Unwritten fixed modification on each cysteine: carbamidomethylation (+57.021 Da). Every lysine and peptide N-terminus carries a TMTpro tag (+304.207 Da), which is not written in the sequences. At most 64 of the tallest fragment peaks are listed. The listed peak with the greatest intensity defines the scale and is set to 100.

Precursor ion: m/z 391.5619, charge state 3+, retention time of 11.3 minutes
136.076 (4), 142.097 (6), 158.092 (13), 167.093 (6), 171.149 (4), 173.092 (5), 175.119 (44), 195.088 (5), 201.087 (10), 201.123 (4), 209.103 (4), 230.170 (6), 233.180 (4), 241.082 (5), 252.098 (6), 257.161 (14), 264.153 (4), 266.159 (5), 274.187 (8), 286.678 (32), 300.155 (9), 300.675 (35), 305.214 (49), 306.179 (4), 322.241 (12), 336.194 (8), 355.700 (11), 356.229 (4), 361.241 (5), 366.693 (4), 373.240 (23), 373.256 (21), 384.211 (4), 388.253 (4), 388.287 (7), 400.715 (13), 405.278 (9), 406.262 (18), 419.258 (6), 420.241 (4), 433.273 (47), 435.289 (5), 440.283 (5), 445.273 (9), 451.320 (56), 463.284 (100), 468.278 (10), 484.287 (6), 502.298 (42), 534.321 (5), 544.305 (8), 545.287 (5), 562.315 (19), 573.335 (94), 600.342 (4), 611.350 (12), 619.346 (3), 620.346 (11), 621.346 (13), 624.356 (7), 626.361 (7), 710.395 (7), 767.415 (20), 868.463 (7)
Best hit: TGHAEVVR [0.99]
Formula: C44[13C]7H86N14[15N]2O15 | Calculated mass: 1171.6634 Da | Precursor mass error: +0.4 ppm | Intensity explained: 61% | Backbone bonds with an ion: 7 of 7 | From protein: Mitochondrial peptide methionine sulfoxide reductase (Msra, Q9D6Y7) | Species: Mus musculus | Measured neutral mass: 1171.664 Da | Order not fixed by the main ion series: none
Identified fragments: b2 (463.284) | y5 (573.335) | whole tag (305.214) | y1 (175.119) | y4 (502.298) | b3++ (300.675) | y3 (373.256) | y7 (767.415) | b1 (406.262) | y2-NH3 (257.161) | y1-NH3 (158.092) | b5++ (400.715) | y6++ (355.700) | internal AE (201.087) | internal AEV (300.155) | b2-H2O (445.273) | y2 (274.187) | b4++ (336.194) | y6 (710.395) | y4-H2O (484.287) | internal GH-CO (167.093) | internal AE-CO (173.092) | internal GH (195.088) | a2 (435.289) | b3 (600.342) | y7++ (384.211) | y3-NH3 (356.229) | internal HA (209.103)

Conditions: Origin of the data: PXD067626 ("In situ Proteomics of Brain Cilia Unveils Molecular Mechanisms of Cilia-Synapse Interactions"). Material from Mus musculus was analysed. Recorded for this sample: extract: streptavidin-enriched biotinylated proteins; fraction: fraction 3. For digestion, trypsin was used. Fragmentation mode: HCD.